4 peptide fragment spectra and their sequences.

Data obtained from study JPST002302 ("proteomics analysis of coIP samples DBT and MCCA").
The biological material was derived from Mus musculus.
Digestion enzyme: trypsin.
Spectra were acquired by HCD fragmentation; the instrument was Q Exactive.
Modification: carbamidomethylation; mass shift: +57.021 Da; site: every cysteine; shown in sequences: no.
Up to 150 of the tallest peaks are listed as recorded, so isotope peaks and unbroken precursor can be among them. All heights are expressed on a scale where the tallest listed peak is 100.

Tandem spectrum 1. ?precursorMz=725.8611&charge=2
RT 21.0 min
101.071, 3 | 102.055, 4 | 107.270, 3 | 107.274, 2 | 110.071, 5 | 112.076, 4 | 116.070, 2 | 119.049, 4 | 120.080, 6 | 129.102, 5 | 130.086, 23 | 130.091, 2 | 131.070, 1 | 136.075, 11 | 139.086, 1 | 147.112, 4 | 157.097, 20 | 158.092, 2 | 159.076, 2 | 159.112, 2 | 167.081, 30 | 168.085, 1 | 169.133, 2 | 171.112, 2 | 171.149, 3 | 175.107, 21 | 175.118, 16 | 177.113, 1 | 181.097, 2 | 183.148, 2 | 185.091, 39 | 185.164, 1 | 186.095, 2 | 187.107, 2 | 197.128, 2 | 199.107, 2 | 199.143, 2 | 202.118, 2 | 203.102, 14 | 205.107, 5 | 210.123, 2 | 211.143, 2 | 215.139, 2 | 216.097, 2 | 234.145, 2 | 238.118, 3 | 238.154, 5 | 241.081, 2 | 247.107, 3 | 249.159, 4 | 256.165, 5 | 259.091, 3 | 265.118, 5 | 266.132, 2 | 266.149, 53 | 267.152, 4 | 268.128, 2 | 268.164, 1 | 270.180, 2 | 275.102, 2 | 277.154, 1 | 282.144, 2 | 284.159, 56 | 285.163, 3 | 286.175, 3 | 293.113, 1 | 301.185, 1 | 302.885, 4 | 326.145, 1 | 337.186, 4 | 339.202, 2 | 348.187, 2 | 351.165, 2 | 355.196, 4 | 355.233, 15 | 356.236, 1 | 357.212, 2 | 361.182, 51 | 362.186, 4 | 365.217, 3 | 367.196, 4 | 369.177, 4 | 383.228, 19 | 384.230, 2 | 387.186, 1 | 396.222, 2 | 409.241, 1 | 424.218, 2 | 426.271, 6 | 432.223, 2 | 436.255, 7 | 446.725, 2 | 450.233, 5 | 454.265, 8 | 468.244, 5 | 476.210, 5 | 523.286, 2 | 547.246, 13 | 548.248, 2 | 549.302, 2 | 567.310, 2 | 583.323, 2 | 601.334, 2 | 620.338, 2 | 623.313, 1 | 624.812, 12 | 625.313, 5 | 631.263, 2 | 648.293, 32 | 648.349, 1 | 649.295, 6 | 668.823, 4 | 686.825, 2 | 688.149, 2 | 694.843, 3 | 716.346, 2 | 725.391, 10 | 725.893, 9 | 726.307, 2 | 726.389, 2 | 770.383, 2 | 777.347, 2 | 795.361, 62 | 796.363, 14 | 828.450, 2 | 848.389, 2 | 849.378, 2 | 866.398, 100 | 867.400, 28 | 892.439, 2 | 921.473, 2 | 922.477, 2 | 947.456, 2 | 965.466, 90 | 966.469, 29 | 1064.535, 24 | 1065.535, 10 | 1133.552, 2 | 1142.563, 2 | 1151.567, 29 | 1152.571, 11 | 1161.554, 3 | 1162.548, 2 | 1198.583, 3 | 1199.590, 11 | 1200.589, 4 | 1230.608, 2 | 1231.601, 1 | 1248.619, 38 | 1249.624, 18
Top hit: TTPSVVAFTADGER - 99%
Modified residues: none | Backbone bonds with an ion: 11 of 13
Interpreted peaks:
866.40: y8
965.47: y9
795.36: y7
284.16: internal-PSV
266.15: internal-PSV-H2O
361.18: y3
185.09: b2-H2O
1248.62: y12
648.29: y6
1151.57: y11
966.47: y9 13C
867.40: y8 13C
1064.54: y10
175.11: a2
383.23: internal-PSVV
1249.62: y12 13C
175.12: y1
203.10: b2
796.36: y7 13C
547.25: y5
624.81: y12²⁺
1152.57: y11 13C
1065.54: y10 13C
454.27: internal-PSVVA
120.08: immonium F
649.30: y6 13C
476.21: y4
625.31: y12²⁺ 13C
468.24: b5-H2O
362.19: y3 13C
369.18: b4-H2O
102.06: immonium E
267.15: internal-PSV-H2O 13C
171.15: internal-VV-CO
285.16: internal-PSV 13C
286.18: internal-SVV
158.09: y1-NH3
171.11: internal-VA
1230.61: y12-H2O
384.23: internal-PSVV 13C
199.14: internal-VV
159.11: internal-SV-CO
357.21: internal-SVVA
186.10: b2-H2O 13C
567.31: b6-H2O
181.10: internal-TP-H2O
601.33: internal-PSVVAF
548.25: y5 13C
187.11: internal-SV
282.14: b3-H2O
848.39: y8-H2O
947.46: y9-H2O
849.38: y8-NH3
270.18: internal-VVA
631.26: y6-NH3
199.11: internal-TP
1133.55: y11-H2O
777.35: y7-H2O
387.19: b4
1231.60: y12-H2O 13C
268.16: internal-SVV-H2O

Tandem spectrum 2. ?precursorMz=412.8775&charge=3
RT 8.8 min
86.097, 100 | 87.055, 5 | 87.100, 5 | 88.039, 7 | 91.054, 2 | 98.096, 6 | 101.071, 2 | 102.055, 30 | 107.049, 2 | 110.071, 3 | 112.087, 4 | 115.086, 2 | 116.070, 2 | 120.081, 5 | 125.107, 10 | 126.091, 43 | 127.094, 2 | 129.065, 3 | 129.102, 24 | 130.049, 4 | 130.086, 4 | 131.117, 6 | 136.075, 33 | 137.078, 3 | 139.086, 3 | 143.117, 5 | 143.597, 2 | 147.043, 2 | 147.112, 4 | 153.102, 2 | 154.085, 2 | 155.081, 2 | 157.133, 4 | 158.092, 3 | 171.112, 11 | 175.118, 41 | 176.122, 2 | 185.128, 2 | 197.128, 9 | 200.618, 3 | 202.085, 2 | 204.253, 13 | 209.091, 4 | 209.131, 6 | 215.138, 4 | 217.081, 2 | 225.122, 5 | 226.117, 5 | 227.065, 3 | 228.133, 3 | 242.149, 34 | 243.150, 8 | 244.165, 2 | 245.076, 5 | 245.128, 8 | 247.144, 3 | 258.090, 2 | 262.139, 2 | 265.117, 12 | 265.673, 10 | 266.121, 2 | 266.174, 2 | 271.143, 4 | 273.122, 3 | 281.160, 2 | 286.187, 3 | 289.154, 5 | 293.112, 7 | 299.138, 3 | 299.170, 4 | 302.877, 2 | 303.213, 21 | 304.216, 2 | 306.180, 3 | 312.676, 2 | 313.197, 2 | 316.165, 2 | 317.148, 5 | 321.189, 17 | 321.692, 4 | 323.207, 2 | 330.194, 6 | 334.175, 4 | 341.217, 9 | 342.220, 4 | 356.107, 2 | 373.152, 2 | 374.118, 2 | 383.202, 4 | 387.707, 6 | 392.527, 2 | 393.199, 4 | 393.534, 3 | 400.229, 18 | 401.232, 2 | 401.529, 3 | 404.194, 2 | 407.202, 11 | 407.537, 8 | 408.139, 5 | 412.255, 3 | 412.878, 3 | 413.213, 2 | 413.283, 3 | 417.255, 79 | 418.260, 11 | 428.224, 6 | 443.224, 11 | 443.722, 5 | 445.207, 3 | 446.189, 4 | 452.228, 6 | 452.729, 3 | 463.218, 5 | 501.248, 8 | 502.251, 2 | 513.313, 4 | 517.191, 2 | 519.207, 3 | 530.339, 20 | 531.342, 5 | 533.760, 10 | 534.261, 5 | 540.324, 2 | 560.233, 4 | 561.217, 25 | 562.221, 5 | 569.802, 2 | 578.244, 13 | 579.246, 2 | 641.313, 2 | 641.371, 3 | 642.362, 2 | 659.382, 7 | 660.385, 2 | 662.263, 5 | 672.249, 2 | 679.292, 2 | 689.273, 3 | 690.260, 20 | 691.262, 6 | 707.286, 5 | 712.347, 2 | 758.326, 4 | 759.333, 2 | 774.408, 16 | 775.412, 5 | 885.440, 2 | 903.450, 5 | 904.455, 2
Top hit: (ac)-KYEDEINKR - 99%
Modified residues: acetylation on the N-terminus | Backbone bonds with an ion: 8 of 8
Interpreted peaks:
86.10: immonium L/I
417.26: y3
175.12: y1
136.08: immonium Y
102.06: immonium E
561.22: b4-NH3
303.21: y2
530.34: y4
690.26: b5-NH3
400.23: y3-NH3
321.19: y5-H2O²⁺
774.41: y6
578.24: b4
265.12: internal-YE-CO
171.11: b1
407.20: prec-NH3³⁺
418.26: y3 13C
443.22: y7-H2O²⁺
533.76: y8²⁺
265.67: y4²⁺
407.54: prec-NH3³⁺ 13C
659.38: y5
88.04: immonium D
293.11: internal-YE
452.23: y7²⁺
691.26: b5-NH3 13C
387.71: y6²⁺
330.19: y5²⁺
209.13: y3²⁺
903.45: y7
463.22: b3
87.06: immonium N
562.22: b4-NH3 13C
245.08: internal-ED
707.29: b5
87.10: immonium L/I 13C
775.41: y6 13C
317.15: b2-NH3
443.72: y7-H2O²⁺ 13C
531.34: y4 13C
408.14: internal-YED
534.26: y8²⁺ 13C
143.12: a1
446.19: b3-NH3
321.69: y5-H2O²⁺ 13C
112.09: immonium R-NH3
560.23: b4-H2O
513.31: y4-NH3
334.18: b2
158.09: y1-NH3
452.73: y7²⁺ 13C
412.88: prec³⁺
445.21: b3-H2O
228.13: internal-IN
286.19: y2-NH3
137.08: immonium Y 13C
200.62: y3-NH3²⁺
641.37: y5-H2O
227.07: internal-ED-H2O
306.18: a2
689.27: b5-H2O
579.25: b4 13C
176.12: y1 13C
660.39: y5 13C
904.46: y7 13C
374.12: internal-EDE
885.44: y7-H2O
413.21: prec³⁺ 13C
266.17: y4²⁺ 13C
217.08: internal-ED-CO
316.17: b2-H2O
266.12: internal-YE-CO 13C
143.60: y2-NH3²⁺
356.11: internal-EDE-H2O
304.22: y2 13C
401.23: y3-NH3 13C
679.29: a5

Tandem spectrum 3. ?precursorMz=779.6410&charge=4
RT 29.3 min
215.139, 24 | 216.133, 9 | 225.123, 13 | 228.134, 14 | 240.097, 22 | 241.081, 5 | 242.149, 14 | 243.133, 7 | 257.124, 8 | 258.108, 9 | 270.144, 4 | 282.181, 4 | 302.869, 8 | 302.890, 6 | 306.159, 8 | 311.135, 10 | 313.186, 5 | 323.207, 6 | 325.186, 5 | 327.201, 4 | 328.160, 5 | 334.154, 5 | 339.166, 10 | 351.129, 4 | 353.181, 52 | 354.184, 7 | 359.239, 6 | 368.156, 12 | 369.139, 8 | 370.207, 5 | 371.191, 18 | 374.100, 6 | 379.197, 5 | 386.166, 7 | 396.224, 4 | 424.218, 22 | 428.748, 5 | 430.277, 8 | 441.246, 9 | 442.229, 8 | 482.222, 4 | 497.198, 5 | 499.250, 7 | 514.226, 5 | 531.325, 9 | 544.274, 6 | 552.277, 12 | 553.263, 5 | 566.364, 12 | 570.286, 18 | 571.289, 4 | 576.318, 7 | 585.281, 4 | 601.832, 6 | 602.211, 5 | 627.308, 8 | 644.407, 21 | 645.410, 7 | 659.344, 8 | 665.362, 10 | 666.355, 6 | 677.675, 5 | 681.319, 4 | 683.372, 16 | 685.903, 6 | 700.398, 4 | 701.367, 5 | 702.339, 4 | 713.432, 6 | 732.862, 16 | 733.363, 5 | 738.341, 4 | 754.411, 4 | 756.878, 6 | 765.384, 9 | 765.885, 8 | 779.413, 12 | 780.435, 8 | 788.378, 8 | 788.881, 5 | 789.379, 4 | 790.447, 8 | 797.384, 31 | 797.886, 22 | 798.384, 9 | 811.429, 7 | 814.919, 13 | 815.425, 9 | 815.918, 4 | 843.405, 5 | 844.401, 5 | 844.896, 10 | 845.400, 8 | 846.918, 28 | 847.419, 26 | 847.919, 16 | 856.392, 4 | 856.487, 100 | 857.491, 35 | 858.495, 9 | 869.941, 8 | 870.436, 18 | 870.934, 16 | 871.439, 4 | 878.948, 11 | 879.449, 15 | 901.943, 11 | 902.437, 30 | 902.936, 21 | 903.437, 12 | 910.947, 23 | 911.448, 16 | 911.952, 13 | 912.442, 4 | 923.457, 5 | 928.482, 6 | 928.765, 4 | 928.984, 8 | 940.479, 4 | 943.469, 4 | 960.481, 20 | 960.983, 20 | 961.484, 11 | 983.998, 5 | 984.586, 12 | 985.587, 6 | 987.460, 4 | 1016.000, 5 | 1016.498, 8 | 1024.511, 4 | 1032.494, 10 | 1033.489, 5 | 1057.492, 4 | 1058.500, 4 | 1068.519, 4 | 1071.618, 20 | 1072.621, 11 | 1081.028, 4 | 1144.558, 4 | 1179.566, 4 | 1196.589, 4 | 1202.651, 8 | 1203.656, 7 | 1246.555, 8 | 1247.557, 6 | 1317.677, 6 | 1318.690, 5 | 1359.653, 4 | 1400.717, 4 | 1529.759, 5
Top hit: ELQAQLQEQQVQVEM(ox)DMSKPDLTAALR - 99%
Modified residues: oxidation on M15 | Backbone bonds with an ion: 22 of 26
Interpreted peaks:
856.49: y8
353.18: b3-H2O
857.49: y8 13C
797.38: y14²⁺
902.44: y16-NH3²⁺
846.92: y15²⁺
847.42: y15²⁺ 13C
215.14: a2
910.95: y16²⁺
240.10: internal-QE-H2O
424.22: b4-H2O
797.89: y14²⁺ 13C
902.94: y16-NH3²⁺ 13C
644.41: y6
1071.62: y10
960.98: y17²⁺ 13C
960.48: y17²⁺
371.19: b3
570.29: b5
911.45: y16²⁺ 13C
732.86: y13²⁺
847.92: y15²⁺ 13C2
683.37: b6
879.45: y16-CH4SO²⁺ 13C
242.15: internal-LQ
228.13: internal-QV
814.92: y15-CH4SO²⁺
225.12: b2-H2O
911.95: y16²⁺ 13C2
552.28: b5-H2O
984.59: y9
368.16: internal-QEQ-H2O
903.44: y16-NH3²⁺ 13C2
901.94: y16-H2O²⁺
961.48: y17²⁺ 13C2
1072.62: y10 13C
878.95: y16-CH4SO²⁺
665.36: b6-H2O
258.11: internal-QE
216.13: internal-SK
531.33: y5
815.43: y15-CH4SO²⁺ 13C
858.50: y8 13C2
798.38: y14²⁺ 13C2
765.38: y14-CH4SO²⁺
441.25: internal-LQAQ
765.89: y14-CH4SO²⁺ 13C
1202.65: y11
442.23: b4
1016.50: y18-NH3²⁺ 13C
928.98: y17-CH4SO²⁺ 13C
430.28: y4
659.34: y12²⁺
788.38: y14-H2O²⁺
257.12: internal-QQ
243.13: b2
354.18: b3-H2O 13C
645.41: y6 13C
386.17: internal-QEQ
1203.66: y11 13C
499.25: internal-QLQE
811.43: b7
928.48: y17-CH4SO²⁺
985.59: y9 13C
1317.68: y12
601.83: y11²⁺
359.24: y3
733.36: y13²⁺ 13C
328.16: internal-QAQ
313.19: internal-LQA
1318.69: y12 13C
1016.00: y18-NH3²⁺
1529.76: y14-CH4SO
428.75: y8²⁺
370.21: internal-QLQ
788.88: y14-H2O²⁺ 13C
514.23: internal-QEQQ
553.26: b5-NH3
940.48: b8
1024.51: y18²⁺
327.20: internal-VQV
1179.57: b10-NH3
1400.72: y13-CH4SO
789.38: y14-H2O²⁺ 13C2
1196.59: b10
571.29: b5 13C
1144.56: y20-NH3²⁺

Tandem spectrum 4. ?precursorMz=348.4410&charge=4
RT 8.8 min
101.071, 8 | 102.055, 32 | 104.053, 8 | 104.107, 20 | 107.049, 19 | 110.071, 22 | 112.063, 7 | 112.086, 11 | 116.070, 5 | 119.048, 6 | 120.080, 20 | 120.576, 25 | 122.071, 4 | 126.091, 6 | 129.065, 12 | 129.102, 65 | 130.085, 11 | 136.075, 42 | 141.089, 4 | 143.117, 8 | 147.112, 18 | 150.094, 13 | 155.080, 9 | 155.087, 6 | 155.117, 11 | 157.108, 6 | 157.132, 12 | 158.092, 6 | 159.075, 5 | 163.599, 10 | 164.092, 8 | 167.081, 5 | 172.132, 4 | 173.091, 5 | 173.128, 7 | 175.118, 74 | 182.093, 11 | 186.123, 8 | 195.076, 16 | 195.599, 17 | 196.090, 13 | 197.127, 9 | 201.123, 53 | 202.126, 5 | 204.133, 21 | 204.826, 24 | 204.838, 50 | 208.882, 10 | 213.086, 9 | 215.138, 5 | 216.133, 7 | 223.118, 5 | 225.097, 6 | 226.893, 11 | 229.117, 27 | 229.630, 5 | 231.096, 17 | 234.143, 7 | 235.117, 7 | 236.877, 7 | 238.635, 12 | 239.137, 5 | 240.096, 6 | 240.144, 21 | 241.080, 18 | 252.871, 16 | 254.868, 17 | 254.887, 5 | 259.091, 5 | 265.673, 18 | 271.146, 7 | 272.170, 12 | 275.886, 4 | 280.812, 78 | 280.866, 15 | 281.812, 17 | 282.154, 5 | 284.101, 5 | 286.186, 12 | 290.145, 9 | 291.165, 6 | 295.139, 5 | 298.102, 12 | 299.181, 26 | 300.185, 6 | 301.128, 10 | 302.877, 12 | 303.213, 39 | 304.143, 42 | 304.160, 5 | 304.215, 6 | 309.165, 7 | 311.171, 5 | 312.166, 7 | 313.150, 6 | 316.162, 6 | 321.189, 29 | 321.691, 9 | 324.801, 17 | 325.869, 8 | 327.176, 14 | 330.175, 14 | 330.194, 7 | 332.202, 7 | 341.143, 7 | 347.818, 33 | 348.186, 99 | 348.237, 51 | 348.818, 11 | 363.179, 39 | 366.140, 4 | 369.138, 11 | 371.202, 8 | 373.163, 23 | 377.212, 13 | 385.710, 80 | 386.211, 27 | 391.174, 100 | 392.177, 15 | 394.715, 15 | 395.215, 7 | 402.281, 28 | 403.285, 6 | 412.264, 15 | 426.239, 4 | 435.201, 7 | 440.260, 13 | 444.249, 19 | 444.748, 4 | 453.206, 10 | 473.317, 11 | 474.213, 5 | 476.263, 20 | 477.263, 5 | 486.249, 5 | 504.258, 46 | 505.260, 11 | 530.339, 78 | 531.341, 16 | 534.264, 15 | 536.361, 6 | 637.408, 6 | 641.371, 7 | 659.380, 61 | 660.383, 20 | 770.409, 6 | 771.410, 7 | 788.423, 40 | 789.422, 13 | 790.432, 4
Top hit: RM(ox)SLVEEGAVKR - 99%
Modified residues: oxidation on M2 | Backbone bonds with an ion: 10 of 11
Interpreted peaks:
391.17: b3
385.71: y7-H2O²⁺
530.34: y5
175.12: y1
659.38: y6
504.26: b4
304.14: b2
788.42: y7
303.21: y2
363.18: a3
102.06: immonium E
321.19: y6-H2O²⁺
402.28: y3
386.21: y7-H2O²⁺ 13C
373.16: b3-H2O
240.14: b2-CH4SO
476.26: a4
660.38: y6 13C
444.25: y8²⁺
265.67: y5²⁺
531.34: y5 13C
392.18: b3 13C
394.72: y7²⁺
327.18: b3-CH4SO
440.26: b4-CH4SO
196.09: b3²⁺
789.42: y7 13C
286.19: y2-NH3
473.32: y4
112.09: immonium R-NH3
505.26: b4 13C
321.69: y6-H2O²⁺ 13C
104.05: immonium M
330.19: y6²⁺
395.22: y7²⁺ 13C
641.37: y6-H2O
304.22: y2 13C
157.11: y1-H2O
770.41: y7-H2O
403.29: y3 13C
158.09: y1-NH3
486.25: b4-H2O
477.26: a4 13C
790.43: y7 13C2
444.75: y8²⁺ 13C